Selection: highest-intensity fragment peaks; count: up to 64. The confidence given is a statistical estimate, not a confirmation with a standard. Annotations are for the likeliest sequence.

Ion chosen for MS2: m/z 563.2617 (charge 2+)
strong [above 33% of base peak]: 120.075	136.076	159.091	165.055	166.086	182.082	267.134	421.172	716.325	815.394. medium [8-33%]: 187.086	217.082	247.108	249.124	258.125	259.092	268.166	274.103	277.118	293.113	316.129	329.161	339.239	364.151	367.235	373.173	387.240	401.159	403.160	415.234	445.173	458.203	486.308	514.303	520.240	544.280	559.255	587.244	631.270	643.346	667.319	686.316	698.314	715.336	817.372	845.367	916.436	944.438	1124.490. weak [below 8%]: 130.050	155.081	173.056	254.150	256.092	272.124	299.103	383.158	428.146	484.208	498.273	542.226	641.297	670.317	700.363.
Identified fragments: 182.082 (y1 +Y); 254.150 (b3 +VPG); 367.235 (b4 +L); 514.303 (b5 +F); 643.346 (b6 +E); 700.363 (b7 +G); 815.394 (b8 +D); 944.438 (b9 +E); 293.113 (y2-H2O); 339.239 (a4); 486.308 (a5); 916.436 (a9); 268.166 (int PGL); 415.234 (int PGLF); 544.280 (int PGLFE); 136.076 (imm. Y)
Ranking:
1) VPGLFEGDEY (98%)
Calculated monoisotopic mass: 1124.5026 Da; Precursor mass error: +5.5 ppm; Matched intensity: 36%; Bonds covered: 7 of 9; Protein match: Cytoplasmic dynein 1 heavy chain 1 (DYNC1H1, Q14204); Species: Homo sapiens; Neutral mass: 1124.509 Da

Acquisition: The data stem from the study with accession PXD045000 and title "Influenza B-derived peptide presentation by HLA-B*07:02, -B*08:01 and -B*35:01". Source organism: Homo sapiens. Sample conditions: strain: C1R.B*35:01; material: B-lymphoblastoid cells; genotype: transfected with HLA-B*35:01; treatment: uninfected; extract: HLA class I peptides immunopurified with W6/32 antibody; fraction: pool 3. No protease digestion was performed before the peptides were measured. Note that the instrument was Q Exactive.